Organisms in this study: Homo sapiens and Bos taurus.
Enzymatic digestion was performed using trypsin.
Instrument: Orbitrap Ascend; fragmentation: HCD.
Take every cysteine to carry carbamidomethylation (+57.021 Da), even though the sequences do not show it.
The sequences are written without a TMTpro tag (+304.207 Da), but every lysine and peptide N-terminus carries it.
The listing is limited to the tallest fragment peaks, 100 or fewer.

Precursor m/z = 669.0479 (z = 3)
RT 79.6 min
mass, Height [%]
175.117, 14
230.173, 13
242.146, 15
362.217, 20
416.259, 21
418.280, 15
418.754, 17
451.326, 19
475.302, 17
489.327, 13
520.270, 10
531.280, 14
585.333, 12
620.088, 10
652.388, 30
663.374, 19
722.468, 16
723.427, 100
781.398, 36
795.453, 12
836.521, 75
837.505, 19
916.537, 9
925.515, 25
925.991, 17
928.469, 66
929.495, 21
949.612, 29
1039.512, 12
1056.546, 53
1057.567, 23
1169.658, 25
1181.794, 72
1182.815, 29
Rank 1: LAYAIIQFLHDQLR
Match probability: 0.99
Modified residues: only the fixed ones
Chemical formula: C88[13C]7H150N22[15N]2O23
Precursor error: -13.1 ppm
Cleavages seen: 8 of 13
From protein: Small glutamine-rich tetratricopeptide repeat-containing protein alpha (SGTA, O43765)
Precursor neutral mass: 2004.122 Da
Residues whose order the peaks leave open: L1-A2, Q7-H10, Q12-L13
Peak assignments:
  175.117 y1
  242.146 internal IQ
  416.259 y3
  489.327 b2
  520.270 y8-NH3++
  531.280 y4
  585.333 y9++
  652.388 b3
  663.374 prec-NH3+++
  723.427 b4
  795.453 b11++
  836.521 b5
  949.612 b6
  1039.512 y8-NH3
  1056.546 y8
  1169.658 y9